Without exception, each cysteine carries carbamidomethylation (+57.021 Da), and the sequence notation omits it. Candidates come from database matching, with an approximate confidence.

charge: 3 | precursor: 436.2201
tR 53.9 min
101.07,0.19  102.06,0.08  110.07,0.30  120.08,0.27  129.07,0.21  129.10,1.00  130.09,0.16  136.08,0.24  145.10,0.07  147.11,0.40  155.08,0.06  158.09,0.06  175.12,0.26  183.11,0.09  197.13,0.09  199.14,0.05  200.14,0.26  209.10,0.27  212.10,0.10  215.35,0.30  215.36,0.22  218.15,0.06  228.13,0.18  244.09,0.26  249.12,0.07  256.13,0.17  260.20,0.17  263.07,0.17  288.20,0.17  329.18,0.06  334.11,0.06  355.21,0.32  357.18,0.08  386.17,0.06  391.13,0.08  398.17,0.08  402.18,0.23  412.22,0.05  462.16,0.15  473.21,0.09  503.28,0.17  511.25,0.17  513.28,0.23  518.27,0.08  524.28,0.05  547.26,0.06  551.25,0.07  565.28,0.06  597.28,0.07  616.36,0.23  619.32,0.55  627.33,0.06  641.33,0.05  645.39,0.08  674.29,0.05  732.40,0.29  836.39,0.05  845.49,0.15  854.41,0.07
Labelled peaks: 147.11 -> y1; 218.15 -> y2; 355.21 -> y3; 518.27 -> y4; 619.32 -> y5; 732.40 -> y6; 845.49 -> y7; 129.07 -> b2; 462.16 -> b5; 129.10 -> y1-H2O; 130.09 -> y1-NH3; 200.14 -> y2-H2O; 398.17 -> b5-CH4SO; 511.25 -> b6-CH4SO; 101.07 -> a2; 244.09 -> int. GAD; 334.11 -> int. ADM[Oxidation]; 391.13 -> int. GADM[Oxidation]; 402.18 -> int. TYH; 473.21 -> int. TYHA; 110.07 -> imm H; 136.08 -> imm Y
Plausible peptides:
* AGADM[Oxidation]IITYHAK [confident]
PTMs: oxidation on M5; Calculated mass: 1305.6387 Da; Error: -0.2 ppm; Share of listed intensity explained: 55%; Cleavages seen: 8 of 11; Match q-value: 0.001; Observed mass: 1305.638 Da; Order not fixed by the main ion series: A1-G2, A3-M5

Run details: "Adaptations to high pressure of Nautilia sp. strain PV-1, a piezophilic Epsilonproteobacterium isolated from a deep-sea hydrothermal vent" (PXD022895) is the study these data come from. Origin (species): Nautilia sp. PV-1. Sample conditions: strain: PV-1; material: cells; genome: NZ_CP026530. Peptides were generated by digestion with trypsin. Instrument: Q Exactive HF.